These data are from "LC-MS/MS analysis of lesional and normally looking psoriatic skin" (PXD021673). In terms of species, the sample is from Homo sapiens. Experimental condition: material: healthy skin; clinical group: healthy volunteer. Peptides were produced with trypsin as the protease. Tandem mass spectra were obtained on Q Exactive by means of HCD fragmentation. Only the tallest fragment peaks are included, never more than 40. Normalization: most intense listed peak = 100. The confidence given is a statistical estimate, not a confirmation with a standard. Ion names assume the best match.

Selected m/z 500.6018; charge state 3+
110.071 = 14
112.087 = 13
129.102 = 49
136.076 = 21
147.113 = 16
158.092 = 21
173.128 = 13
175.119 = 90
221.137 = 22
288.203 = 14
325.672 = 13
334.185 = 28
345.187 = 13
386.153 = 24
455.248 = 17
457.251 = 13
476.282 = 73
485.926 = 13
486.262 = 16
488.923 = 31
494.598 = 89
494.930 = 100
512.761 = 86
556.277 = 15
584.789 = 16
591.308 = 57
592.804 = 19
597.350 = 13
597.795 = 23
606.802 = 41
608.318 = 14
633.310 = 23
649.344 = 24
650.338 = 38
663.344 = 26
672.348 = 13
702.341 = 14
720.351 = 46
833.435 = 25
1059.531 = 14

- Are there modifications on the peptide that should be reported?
  None.

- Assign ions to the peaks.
  175.12 [y(1)] | 288.20 [y(2)] | 476.28 [y(4)] | 591.31 [y(5)] | 720.35 [y(6)] | 833.44 [y(7)] | 1059.53 [y(9)] | 608.32 [y(10)^2+] | 221.14 [b(3)^2+] | 334.19 [b(5)^2+] | 455.25 [b(7)^2+] | 512.76 [b(8)^2+] | 556.28 [b(9)^2+] | 606.80 [b(10)^2+] | 663.34 [b(11)^2+] | 158.09 [y(1)-NH3] | 702.34 [y(6)-H2O] | 650.34 [b(5)-NH3] | 325.67 [b(5)-NH3^2+] | 597.80 [b(10)-H2O^2+] | 494.60 [p-H2O^3+] | 494.93 [p-NH3^3+] | 112.09 [immonium R-NH3]

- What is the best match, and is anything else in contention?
  QRRPELEDSTLR, 0.99